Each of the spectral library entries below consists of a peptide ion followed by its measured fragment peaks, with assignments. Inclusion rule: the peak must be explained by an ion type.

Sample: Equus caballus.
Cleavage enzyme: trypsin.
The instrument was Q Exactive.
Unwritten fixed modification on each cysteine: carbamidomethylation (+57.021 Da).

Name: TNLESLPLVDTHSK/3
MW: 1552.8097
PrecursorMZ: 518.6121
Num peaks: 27
102.056 100 imm E
110.072 421 imm H
129.103 204 y1-H2O
130.087 96 y1-NH3
147.113 159 y1
188.103 134 a2
198.088 108 b2-H2O
199.072 337 b2-NH3
216.098 999 b2
234.145 208 y2
312.156 338 b3-NH3
326.146 96 internal THS
329.183 121 b3
330.167 237 internal LES
353.195 113 y3-H2O
371.205 296 y3
425.241 111 internal PLVD
441.174 106 internal DTHS
448.747 371 y8^2
453.209 93 internal VDTH
454.242 102 y4-H2O
472.253 444 y4
587.280 511 y5
668.338 105 y6-H2O
686.349 699 y6
799.433 334 y7
896.485 614 y8
Confidence: very high

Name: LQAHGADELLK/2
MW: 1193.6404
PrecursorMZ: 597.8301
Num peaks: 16
101.072 197 imm Q
110.072 999 imm H
129.103 835 y1-H2O
130.087 695 y1-NH3
147.113 965 y1
181.109 187 internal AH-CO
209.104 264 internal AH
225.124 244 b2-NH3
242.150 630 b2
260.197 406 y2
313.188 108 b3
441.738 188 y8^2
745.409 442 y7
822.377 406 b8
882.469 243 y8
953.505 260 y9
Confidence: very high